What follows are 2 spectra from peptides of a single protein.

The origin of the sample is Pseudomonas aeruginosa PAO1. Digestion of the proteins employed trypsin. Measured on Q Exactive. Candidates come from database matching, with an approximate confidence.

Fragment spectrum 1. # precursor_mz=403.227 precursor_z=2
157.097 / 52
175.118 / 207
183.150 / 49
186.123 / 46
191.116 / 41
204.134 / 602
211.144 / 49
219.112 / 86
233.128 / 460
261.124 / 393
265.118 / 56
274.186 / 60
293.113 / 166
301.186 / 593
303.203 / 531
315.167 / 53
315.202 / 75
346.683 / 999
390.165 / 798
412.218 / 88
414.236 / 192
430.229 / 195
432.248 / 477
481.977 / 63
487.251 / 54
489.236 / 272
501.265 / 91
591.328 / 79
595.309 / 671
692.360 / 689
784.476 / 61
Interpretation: IPYEVGK
Match confidence: 99%
Peak assignments:
157.097  internal-VG
183.150  a2
186.123  y2-H2O
204.134  y2
211.144  b2
233.128  internal-PY-CO
261.124  internal-PY
265.118  internal-YE-CO
293.113  internal-YE
303.203  y3
346.683  y6(2+)
390.165  internal-PYE
414.236  y4-H2O
432.248  y4
489.236  internal-PYEV
595.309  y5
692.360  y6

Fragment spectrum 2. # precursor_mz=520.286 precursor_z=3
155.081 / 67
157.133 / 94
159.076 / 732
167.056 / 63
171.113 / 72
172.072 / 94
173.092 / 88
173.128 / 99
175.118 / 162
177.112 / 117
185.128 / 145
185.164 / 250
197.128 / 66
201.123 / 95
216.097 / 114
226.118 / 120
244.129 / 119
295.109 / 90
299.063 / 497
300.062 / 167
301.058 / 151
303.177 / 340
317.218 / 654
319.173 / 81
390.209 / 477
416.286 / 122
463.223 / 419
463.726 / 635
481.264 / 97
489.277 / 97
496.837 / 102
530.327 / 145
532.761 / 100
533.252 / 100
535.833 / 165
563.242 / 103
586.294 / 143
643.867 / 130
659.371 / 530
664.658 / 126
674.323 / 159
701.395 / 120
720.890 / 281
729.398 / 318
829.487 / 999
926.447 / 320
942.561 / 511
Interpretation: TGNTDKLGLENVGIK
Match confidence: 99%
Peak assignments:
159.076  b2
171.113  internal-LG
172.072  internal-GN
216.097  internal-NT
244.129  internal-DK
317.218  y3
416.286  y4
530.327  y5
535.833  y10(2+)
643.867  y12(2+)
659.371  y6
720.890  y14-NH3(2+)
729.398  y14(2+)
829.487  y8
942.561  y9

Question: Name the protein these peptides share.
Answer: Soluble pyridine nucleotide transhydrogenase (sthA, P57112).

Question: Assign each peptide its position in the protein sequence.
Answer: TGNTDKLGLENVGIK (271-285), IPYEVGK (369-375).

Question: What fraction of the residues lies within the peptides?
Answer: Residues covered: 22; residues in the protein: 464; coverage: 5%.